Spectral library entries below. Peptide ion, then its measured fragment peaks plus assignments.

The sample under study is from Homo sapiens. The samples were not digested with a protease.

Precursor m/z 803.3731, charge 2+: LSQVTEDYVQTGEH
- 126.4286 / 23
- 127.7994 / 27
- 127.8657 / 23
- 129.1022 / 70
- 133.1014 / 28
- 149.0964 / 42
- 152.1799 / 26
- 156.0769 / 83 = y1
- 177.0911 / 30
- 183.1147 / 55 = b2-H2O
- 183.8365 / 25
- 184.0859 / 34
- 184.1513 / 25
- 200.1389 / 46
- 202.8362 / 30
- 216.0987 / 71
- 219.1370 / 40
- 227.1046 / 28
- 227.3490 / 33
- 227.4400 / 42
- 228.1345 / 34
- 280.4678 / 27
- 284.5151 / 26
- 287.3018 / 36
- 287.4191 / 33
- 287.5434 / 30
- 287.7696 / 33
- 311.1713 / 115 = b3-H2O
- 325.8953 / 26
- 329.1816 / 71 = b3
- 374.8621 / 37
- 375.0357 / 34
- 375.3953 / 45
- 375.7220 / 28
- 375.9116 / 30
- 400.2548 / 36
- 443.1879 / 110 = y4
- 511.1406 / 42
- 511.4493 / 44
- 554.2196 / 75 = y5-NH3
- 571.2471 / 59 = y5
- 617.6744 / 42
- 670.3175 / 49 = y6
- 730.0829 / 41
- 731.3300 / 48
- 749.4188 / 92
- 785.4147 / 115
- 833.3792 / 131 = y7
- 948.3951 / 95
- 1077.4413 / 67 = y9
- 1150.1078 / 90
- 1178.5016 / 404 = y10
- 1277.5620 / 230 = y11
- 1387.6116 / 141 = y12-H2O
- 1605.8643 / 1000
How sure: 0.99

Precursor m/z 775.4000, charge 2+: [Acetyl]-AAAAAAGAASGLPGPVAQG
- 127.7722 / 60
- 151.8724 / 64
- 152.0124 / 71
- 155.0229 / 59
- 204.0981 / 67 = y2
- 226.9219 / 46
- 256.1299 / 106 = b3
- 287.1688 / 50
- 327.1679 / 349 = b4
- 341.3726 / 69
- 351.2020 / 104 = PGPV internal
- 375.7590 / 93
- 398.2042 / 316 = b5
- 422.2421 / 162 = PGPVA internal
- 437.9815 / 85
- 469.2411 / 285 = b6
- 471.2584 / 91 = y5
- 526.2637 / 296 = b7
- 550.2956 / 161 = PGPVAQ internal
- 570.2992 / 141
- 597.3001 / 405 = b8
- 625.3308 / 1000 = y7
- 626.9968 / 104
- 668.3389 / 246 = b9
- 735.8369 / 118
- 736.7452 / 151
How sure: 0.99